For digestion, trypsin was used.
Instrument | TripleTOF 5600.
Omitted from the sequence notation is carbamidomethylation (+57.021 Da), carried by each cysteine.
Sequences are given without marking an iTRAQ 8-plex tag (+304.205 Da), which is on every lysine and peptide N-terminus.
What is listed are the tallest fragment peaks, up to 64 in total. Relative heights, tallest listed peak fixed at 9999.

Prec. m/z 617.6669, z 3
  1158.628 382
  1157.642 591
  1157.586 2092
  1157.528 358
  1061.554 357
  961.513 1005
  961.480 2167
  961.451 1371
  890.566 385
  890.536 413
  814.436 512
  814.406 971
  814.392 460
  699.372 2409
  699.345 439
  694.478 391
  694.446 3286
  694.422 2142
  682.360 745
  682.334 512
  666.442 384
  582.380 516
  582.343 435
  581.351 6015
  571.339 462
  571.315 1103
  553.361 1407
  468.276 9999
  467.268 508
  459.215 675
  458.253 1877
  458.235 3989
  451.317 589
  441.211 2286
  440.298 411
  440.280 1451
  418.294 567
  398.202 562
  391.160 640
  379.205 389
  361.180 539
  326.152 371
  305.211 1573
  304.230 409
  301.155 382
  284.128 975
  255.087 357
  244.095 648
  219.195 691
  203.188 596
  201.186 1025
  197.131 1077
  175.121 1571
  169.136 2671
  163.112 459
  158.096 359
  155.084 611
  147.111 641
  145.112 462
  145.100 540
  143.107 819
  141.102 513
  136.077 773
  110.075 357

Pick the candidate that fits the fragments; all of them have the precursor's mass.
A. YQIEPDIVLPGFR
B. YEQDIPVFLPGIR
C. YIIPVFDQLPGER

Option C, YIIPVFDQLPGER. Count the b and y ions that match: 3 for A, 2 for B and 12 for C.

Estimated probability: 99%
Fragment assignments:
- y1, 175.12
- y3, 361.18
- y4, 458.24
- y5, 571.32
- y6, 699.37
- y7, 814.41
- y8, 961.48
- y10, 1157.59
- b1, 468.28
- b2, 581.35
- b3, 694.45
- b5, 890.57
- y4-NH3, 441.21
- y6-NH3, 682.36
- a1, 440.28
- a2, 553.36
- a3, 666.44
- internal-DQ, 244.10
- internal-FDQ, 391.16
- imm Y, 136.08
- cleaved tag, 305.21